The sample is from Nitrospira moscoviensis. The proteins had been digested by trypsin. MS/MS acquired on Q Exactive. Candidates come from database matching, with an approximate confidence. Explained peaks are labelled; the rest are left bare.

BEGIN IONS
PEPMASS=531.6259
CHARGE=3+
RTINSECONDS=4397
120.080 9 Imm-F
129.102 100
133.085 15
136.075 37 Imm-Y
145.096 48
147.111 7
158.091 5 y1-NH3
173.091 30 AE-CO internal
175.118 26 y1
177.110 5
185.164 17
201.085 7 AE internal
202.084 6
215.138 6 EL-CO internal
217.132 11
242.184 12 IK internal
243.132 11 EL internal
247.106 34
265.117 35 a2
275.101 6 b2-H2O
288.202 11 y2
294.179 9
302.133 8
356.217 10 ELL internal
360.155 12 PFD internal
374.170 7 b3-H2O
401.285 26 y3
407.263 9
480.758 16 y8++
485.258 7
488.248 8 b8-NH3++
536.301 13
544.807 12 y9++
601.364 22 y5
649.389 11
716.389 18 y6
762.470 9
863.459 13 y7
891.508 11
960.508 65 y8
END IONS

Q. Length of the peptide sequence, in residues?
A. It contains 13 residues.

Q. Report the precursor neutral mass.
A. Taking the proton mass 1.00728 off the m/z and then multiplying by 3 gives 1591.856 Da.

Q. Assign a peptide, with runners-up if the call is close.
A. EYVIKPFDAELLR
Estimated confidence: 99%
Lower-ranked matches: none found

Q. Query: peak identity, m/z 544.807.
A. Identity of m/z 544.807: y9++ - the last 9 residues (KPFDAELLR), charge 2+.

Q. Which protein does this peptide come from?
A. Response regulatory domain-containing protein (NITMOv2_4041, A0A0K2GHK2), residues 158 to 170.

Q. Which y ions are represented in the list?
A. y1, y2, y3, y5, y6, y7, y8 and y9.

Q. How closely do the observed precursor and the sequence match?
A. That is an error of -3.2 ppm, since the calculated m/z is 531.6276.